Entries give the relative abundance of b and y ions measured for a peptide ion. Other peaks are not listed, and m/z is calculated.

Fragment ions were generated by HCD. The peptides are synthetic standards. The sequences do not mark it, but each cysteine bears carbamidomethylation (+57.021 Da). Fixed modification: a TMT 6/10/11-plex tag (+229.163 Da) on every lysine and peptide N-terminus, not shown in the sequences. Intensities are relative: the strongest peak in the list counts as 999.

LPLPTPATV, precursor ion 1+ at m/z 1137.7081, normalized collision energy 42
219.134 180 y2
290.171 30 y3
343.254 999 b1
387.224 210 y4
440.307 350 b2
488.271 30 y5
553.391 190 b3
585.324 10 y6
751.492 10 b5

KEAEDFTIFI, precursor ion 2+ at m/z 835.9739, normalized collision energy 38
132.102 10 y1
279.170 140 y2
516.292 999 b5^2
587.428 40 b1
589.827 519 b6^2
640.350 879 b7^2
696.892 150 b8^2
716.471 20 b2
770.427 20 b9^2
787.508 20 b3
916.550 30 b4
1031.577 110 b5
1178.646 60 b6
1279.693 90 b7
1392.777 20 b8

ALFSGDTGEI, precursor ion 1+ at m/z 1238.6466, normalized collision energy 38
301.207 999 b1
414.291 779 b2
561.360 370 b3
648.392 150 b4
705.413 60 b5
820.440 420 b6
921.488 60 b7
978.509 40 b8
1107.552 50 b9

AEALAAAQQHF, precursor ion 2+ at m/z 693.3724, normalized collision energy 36
166.086 40 y1
301.207 120 b1
303.145 460 y2
430.250 180 b2
431.204 20 y3
501.287 340 b3
559.262 20 y4
610.833 50 b10^2
614.371 589 b4
630.299 30 y5
685.408 989 b5
701.337 20 y6
756.445 999 b6
772.374 20 y7
827.482 699 b7
955.541 420 b8
1083.600 210 b9
1085.537 10 y10

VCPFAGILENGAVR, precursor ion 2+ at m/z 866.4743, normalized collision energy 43
175.119 799 y1
274.187 100 y2
329.239 999 b1
345.224 80 y3
402.246 160 y4
489.269 719 b2
516.289 599 y5
586.322 80 b3
645.331 80 y6
733.390 200 b4
758.416 140 y7
804.428 230 b5
861.449 579 b6
871.500 80 y8
928.521 240 y9
974.533 280 b7
999.558 240 y10
1146.627 80 y11
1243.679 430 y12
1403.710 250 y13

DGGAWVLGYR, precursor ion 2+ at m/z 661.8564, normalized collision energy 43
175.119 729 y1
338.182 80 y2
345.197 320 b1
395.204 160 y3
402.219 90 b2
459.240 240 b3
508.288 170 y4
530.277 939 b4
607.356 70 y5
716.357 999 b5
793.436 70 y6
815.425 410 b6
864.473 30 y7
921.494 40 y8
928.509 90 b7
978.516 549 y9
985.530 80 b8